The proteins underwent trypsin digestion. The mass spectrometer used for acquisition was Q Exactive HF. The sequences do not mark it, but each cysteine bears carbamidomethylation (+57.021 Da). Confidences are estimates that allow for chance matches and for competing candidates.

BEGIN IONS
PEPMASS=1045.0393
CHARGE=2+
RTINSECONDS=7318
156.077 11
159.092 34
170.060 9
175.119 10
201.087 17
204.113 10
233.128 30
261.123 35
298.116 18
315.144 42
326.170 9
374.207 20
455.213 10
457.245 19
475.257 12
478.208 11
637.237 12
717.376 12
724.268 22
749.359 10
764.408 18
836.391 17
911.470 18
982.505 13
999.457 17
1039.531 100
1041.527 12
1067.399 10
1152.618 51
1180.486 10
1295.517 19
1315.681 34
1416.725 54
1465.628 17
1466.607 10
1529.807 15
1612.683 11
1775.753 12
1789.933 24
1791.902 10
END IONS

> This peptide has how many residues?
18 amino acid residues.

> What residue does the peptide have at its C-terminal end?
Arginine, i.e. R.

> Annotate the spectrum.
m/z 175.119: y1
m/z 764.408: y6
m/z 911.470: y7
m/z 982.505: y8
m/z 1039.531: y9
m/z 1152.618: y10
m/z 1315.681: y11
m/z 1416.725: y12
m/z 1529.807: y13
m/z 1789.933: y15
m/z 201.087: b2
m/z 233.128: internal-PY-CO
m/z 261.123: internal-PY
m/z 374.207: internal-PYL
m/z 475.257: internal-PYLT

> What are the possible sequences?
EAVPYLTYLGAFSFQVQR, very strong
Probably co-isolated: WQYFGIDLDEVSSFSCH [z=2] - y1 156.077, b2 315.144, b3 478.208, y5 637.237, y6 724.268, y10 1180.486, y11 1295.517, y13 1465.628, y15 1775.753